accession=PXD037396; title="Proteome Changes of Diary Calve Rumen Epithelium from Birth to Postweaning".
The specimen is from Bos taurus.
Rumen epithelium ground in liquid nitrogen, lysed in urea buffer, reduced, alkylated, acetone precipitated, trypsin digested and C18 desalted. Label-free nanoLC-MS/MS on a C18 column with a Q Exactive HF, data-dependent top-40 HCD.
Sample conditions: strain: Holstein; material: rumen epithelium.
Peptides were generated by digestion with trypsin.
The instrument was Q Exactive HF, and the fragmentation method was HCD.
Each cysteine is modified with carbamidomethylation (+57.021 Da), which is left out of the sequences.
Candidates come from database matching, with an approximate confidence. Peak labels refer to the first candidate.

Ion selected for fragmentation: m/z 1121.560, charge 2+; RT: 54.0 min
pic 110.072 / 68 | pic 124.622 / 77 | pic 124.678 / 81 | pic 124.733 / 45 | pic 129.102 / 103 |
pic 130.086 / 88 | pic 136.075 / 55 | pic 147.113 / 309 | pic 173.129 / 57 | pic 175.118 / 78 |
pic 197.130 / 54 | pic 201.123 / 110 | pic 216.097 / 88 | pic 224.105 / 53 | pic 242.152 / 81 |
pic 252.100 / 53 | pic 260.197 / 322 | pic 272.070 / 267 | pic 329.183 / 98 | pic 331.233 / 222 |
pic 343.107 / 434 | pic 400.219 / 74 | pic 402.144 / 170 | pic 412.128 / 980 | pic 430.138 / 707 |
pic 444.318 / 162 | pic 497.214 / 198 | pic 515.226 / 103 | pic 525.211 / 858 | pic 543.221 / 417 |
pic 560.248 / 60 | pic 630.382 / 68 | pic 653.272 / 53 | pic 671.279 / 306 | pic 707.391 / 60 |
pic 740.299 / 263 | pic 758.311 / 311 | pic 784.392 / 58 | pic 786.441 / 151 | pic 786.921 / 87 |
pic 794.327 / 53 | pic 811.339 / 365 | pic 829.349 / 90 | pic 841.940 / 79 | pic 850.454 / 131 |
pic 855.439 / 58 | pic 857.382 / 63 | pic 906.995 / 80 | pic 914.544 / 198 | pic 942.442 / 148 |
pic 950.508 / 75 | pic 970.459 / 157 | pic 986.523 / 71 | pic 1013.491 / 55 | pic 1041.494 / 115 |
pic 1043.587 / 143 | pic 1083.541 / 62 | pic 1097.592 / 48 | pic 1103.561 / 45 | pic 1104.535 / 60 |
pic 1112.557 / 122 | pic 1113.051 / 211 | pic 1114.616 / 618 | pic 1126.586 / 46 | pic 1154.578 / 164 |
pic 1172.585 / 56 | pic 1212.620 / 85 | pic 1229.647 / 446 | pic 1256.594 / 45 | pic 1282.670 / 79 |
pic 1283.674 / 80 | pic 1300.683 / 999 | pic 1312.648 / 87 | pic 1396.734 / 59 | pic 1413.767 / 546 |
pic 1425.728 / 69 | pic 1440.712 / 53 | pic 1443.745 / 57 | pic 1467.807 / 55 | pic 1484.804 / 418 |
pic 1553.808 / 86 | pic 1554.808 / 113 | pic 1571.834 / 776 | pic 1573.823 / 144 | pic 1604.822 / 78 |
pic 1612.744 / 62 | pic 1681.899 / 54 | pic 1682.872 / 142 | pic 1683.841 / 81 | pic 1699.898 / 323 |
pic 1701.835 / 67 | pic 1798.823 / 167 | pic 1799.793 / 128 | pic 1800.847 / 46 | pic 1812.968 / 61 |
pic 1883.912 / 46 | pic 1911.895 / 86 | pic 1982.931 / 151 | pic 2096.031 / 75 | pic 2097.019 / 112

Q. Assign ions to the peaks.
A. 129.10 y1-H2O+, 130.09 y1-NH3+, 147.11 y1+, 173.13 internal SL-CO, 201.12 internal SL, 216.10 internal QS, 242.15 internal LQ, 260.20 y2+, 272.07 b2+, 329.18 internal SLQ, 331.23 y3+, 343.11 b3+, 400.22 internal ASLQ, 402.14 a4+, 412.13 b4-H2O+, 430.14 b4+, 444.32 y4+, 515.23 a5+, 525.21 b5-H2O+, 543.22 b5+, 630.38 y6+, 653.27 b6-H2O+, 671.28 b6+, 707.39 y13++, 740.30 b7-H2O+, 758.31 b7+, 811.34 b8-H2O+, 829.35 b8+, 841.94 y16-NH3++, 850.45 y16++, 907.00 y17++, 914.54 y8+, 942.44 b9+, 950.51 y18++, 1043.59 y9+, 1097.59 y10-NH3+, 1112.56 precursor-H2O++, 1113.05 precursor-NH3++, 1114.62 y10+, 1212.62 y11-NH3+, 1229.65 y11+, 1282.67 y12-H2O+, 1283.67 y12-NH3+, 1300.68 y12+, 1396.73 y13-NH3+, 1413.77 y13+, 1484.80 y14+, 1553.81 y15-H2O+, 1554.81 y15-NH3+, 1571.83 y15+, 1612.74 b15+, 1681.90 y16-H2O+, 1682.87 y16-NH3+, 1699.90 y16+, 1798.82 b17+, 1812.97 y17+, 1911.90 b18+, 1982.93 b19+, 2096.03 b20+, 2097.02 b20+ 13C

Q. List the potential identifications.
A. (-17.03)-QCASLQSAIADAEQRGELALK
How sure: 0.99
Other possibilities: none in contention

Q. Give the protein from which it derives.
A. Keratin, type II cytoskeletal 59 kDa, component IV (P04260), residues 12 to 32; number of other genes with the same peptide: 3.